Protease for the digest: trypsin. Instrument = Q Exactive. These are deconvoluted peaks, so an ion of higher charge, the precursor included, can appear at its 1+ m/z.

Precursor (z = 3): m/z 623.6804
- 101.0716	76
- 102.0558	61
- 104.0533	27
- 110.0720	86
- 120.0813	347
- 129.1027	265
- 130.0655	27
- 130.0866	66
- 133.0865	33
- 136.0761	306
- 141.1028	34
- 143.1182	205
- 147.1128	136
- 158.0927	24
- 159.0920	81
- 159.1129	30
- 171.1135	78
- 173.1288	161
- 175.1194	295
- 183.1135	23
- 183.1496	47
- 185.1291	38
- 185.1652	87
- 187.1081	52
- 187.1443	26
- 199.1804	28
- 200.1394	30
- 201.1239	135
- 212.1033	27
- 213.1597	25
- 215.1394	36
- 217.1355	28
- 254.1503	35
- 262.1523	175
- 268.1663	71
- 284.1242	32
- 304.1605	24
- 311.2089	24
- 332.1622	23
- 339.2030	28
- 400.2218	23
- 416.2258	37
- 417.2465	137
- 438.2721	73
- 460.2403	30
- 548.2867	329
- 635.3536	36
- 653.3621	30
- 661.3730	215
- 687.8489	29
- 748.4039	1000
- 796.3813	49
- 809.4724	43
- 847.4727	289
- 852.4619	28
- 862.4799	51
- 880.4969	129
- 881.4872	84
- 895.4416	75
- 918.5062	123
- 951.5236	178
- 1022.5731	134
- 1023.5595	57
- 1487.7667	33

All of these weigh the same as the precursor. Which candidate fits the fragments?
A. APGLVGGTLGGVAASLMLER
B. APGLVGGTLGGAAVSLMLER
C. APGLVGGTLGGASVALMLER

Best fit: B
Matching the b and y ions to the spectrum gives 10 for A, 14 for B and 11 for C.

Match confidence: very strong
Identified fragments:
mz,ion
175.1194,y1
304.1605,y2
417.2465,y3
548.2867,y4
661.3730,y5
748.4039,y6
847.4727,y7
918.5062,y8
339.2030,b4
438.2721,b5
653.3621,b8
880.4969,b11
951.5236,b12
1022.5731,b13
158.0927,y1-NH3
400.2218,y3-NH3
635.3536,b8-H2O
862.4799,b11-H2O
141.1028,a2
311.2089,a4
143.1182,int(GL-CO)
159.1129,int(VS-CO)
171.1135,int(GL)
173.1288,int(SL-CO)
183.1135,int(SL-H2O)
185.1652,int(LV-CO)
187.1081,int(VS)
187.1443,int(TL-CO)
201.1239,int(SL)
213.1597,int(LV)
215.1394,int(TL)
268.1663,int(PGL)
332.1622,int(SLM)
102.0558,imm(E)
104.0533,imm(M)